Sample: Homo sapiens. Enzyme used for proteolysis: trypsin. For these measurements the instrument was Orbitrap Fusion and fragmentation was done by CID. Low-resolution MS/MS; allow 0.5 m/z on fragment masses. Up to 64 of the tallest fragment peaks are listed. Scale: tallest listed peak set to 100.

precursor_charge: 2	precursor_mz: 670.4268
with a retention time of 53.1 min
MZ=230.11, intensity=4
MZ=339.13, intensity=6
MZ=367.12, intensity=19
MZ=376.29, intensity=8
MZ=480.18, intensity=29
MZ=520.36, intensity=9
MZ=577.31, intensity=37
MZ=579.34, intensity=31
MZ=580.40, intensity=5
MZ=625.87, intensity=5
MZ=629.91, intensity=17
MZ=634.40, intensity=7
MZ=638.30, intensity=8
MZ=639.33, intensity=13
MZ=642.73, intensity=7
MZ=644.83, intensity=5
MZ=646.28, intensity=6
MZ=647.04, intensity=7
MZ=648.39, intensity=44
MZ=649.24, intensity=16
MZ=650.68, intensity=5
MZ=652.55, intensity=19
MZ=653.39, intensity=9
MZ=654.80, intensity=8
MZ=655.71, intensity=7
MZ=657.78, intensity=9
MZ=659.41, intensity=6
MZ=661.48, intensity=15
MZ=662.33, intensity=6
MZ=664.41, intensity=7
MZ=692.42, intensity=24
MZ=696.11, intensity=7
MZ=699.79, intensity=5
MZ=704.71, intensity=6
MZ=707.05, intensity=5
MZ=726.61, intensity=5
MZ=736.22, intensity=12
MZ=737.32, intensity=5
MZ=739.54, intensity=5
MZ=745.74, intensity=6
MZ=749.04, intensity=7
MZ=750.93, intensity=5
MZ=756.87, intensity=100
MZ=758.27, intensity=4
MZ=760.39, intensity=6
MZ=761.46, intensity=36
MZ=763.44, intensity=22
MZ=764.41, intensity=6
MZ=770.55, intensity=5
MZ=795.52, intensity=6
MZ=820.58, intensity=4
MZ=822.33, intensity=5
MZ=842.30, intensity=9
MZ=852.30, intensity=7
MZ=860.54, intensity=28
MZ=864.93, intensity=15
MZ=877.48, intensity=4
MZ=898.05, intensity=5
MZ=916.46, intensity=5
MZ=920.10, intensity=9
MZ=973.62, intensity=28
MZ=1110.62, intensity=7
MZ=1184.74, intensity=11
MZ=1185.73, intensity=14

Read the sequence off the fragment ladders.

At charge 2+, a precursor m/z of 670.4268 gives a neutral mass of 1338.839 Da.

With water plus a proton (19.018) as the starting point, the y ladder from the C-terminus reads:
y1 376.29: +357.27 = K(+229.16)
y3 520.36: +144.07 = a gap (could be G + S, in either order)
y4 577.31: +56.95 = G
y5 648.39: +71.08 = A
y6 761.46: +113.07 = L/I
y7 860.54: +99.08 = V
y8 973.62: +113.08 = L/I
Last y -> MH+ (whole peptide): 366.23 = H with the terminal +229.16

With a proton (1.007) as the starting point, the b ladder from the N-terminus reads:
b1 367.12: +366.11 = H with the terminal +229.16
b2 480.18: +113.06 = L/I
b3 579.34: +99.16 = V
b4 692.42: +113.08 = L/I
b5 763.44: +71.02 = A
b6 820.58: +57.14 = G
b7 877.48: +56.90 = G
MH+ minus water minus the last b ion: 444.36 = a gap (could be K(+229.16) + S, in either order)

The complement of y 376.29 lies 87.08 from b 877.48: S

Spectrum assigned to [TMT6plex]-HLVLAGGSK[TMT6plex] (calc. 1338.839 Da). The masses do not tell L from I, so that choice is not read from the ladders.

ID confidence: 99%
Ion assignments:
376.29 y1
520.36 y3
577.31 y4
648.39 y5
761.46 y6
860.54 y7
973.62 y8
367.12 b1
480.18 b2
579.34 b3
692.42 b4
763.44 b5
820.58 b6
877.48 b7
339.13 a1
664.41 a4
661.48 precursor-H2O²⁺
580.40 b3 13C
649.24 y5 13C
764.41 b5 13C